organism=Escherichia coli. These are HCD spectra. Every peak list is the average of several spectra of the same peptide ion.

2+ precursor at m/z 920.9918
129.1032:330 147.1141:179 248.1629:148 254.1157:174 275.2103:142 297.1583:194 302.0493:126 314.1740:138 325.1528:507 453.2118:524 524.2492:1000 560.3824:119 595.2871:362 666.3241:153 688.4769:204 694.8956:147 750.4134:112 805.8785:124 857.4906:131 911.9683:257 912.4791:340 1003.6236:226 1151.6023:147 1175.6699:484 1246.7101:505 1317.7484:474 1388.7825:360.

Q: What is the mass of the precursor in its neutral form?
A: The calculation (m/z − 1.00728) × 2 returns 1839.969 Da.

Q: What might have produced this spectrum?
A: Q(-17.03)AAAQAAAGDSLDKATLKK
ID confidence: 0.99
Other candidates: none close

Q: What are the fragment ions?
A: 129.1032 -> y_1-H2O | 147.1141 -> y_1 | 254.1157 -> b_3 | 275.2103 -> y_2 | 297.1583 -> a_4 | 325.1528 -> b_4 | 453.2118 -> b_5 | 524.2492 -> b_6 | 560.3824 -> y_5 | 595.2871 -> b_7 | 666.3241 -> b_8 | 688.4769 -> y_6 | 694.8956 -> y_14++ | 750.4134 -> y_15-NH3++ | 912.4791 -> p-NH3++ | 1003.6236 -> y_9 | 1175.6699 -> y_11 | 1246.7101 -> y_12 | 1317.7484 -> y_13 | 1388.7825 -> y_14

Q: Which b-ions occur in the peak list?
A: b3, b4, b5, b6, b7 and b8.

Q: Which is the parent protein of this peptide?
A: Signal peptidase I (lepB, P00803), residues 35 to 53.